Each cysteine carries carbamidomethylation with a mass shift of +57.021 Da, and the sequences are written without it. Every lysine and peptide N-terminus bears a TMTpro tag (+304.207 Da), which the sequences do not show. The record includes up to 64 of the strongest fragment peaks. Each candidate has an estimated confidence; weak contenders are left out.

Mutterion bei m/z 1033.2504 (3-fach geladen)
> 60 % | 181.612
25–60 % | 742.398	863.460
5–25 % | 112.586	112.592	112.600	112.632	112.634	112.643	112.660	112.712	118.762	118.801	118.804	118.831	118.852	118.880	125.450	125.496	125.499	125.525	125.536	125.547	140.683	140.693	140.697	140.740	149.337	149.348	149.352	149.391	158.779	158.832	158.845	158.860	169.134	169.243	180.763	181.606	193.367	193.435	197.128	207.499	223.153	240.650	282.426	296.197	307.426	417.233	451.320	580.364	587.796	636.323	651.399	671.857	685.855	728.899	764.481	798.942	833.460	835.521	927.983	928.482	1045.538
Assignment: AWRDPDEPVLLEEPVVLALAEK (prob. 0.99)
Chemical formula: C130[13C]14H231N29[15N]4O41; Precursor mass error: -2.0 ppm; Explained intensity: 32%; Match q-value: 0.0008; Measured neutral mass: 3096.729 Da; Residues whose order the peaks leave open: A1-D4, P5-D6, P14-L17
Annotation: 451.320 (y1); 580.364 (y2); 651.399 (y3); 764.481 (y4); 835.521 (y5); 833.460 (b4); 417.233 (b4++); 1045.538 (b6); 587.796 (b7++); 636.323 (b8++); 685.855 (b9++); 742.398 (b10++); 798.942 (b11++); 863.460 (b12++); 927.983 (b13++); 296.197 (internal PVV); 928.482 (b13++ iso1)

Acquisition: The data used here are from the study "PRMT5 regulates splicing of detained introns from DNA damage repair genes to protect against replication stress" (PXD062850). The sample was taken from Homo sapiens. For digestion, trypsin was used. The instrument was Orbitrap Eclipse, and the fragmentation method was HCD.